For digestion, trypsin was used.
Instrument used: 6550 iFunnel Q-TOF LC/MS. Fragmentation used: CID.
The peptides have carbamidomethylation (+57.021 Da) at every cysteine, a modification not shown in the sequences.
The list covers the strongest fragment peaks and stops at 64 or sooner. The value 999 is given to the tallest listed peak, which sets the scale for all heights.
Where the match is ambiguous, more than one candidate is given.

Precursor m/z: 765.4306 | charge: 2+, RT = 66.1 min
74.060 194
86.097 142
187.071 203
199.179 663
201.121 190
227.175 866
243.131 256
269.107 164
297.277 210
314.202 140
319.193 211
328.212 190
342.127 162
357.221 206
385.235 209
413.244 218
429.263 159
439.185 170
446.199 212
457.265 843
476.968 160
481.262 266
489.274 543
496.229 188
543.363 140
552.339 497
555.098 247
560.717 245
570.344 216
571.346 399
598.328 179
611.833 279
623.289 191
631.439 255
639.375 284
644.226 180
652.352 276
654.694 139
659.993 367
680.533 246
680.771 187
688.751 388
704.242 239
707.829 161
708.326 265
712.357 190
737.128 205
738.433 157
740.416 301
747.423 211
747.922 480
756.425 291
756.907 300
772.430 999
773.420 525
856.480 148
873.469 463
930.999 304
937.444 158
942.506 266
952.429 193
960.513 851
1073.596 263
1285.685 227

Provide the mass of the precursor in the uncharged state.
The expression (m/z − 1.00728) × 2 evaluates to 1528.847 Da.

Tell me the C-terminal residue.
Arginine, written R.

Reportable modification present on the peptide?
No reportable modification.

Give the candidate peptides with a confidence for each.
LIETLSTPSVLSNR (almost certain, 99%)

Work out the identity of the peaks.
ion	m/z
immonium T	74.060
immonium L/I	86.097
a2	199.179
LS internal	201.121
b2	227.175
b4	457.265
y4	489.274
b5-H2O	552.339
b5	570.344
b6-H2O	639.375
y12++	652.352
b7-H2O	740.416
precursor-H2O++	756.425
precursor-NH3++	756.907
y7	772.430
y8	873.469
b9	942.506
y9	960.513
y10	1073.596
y12-H2O	1285.685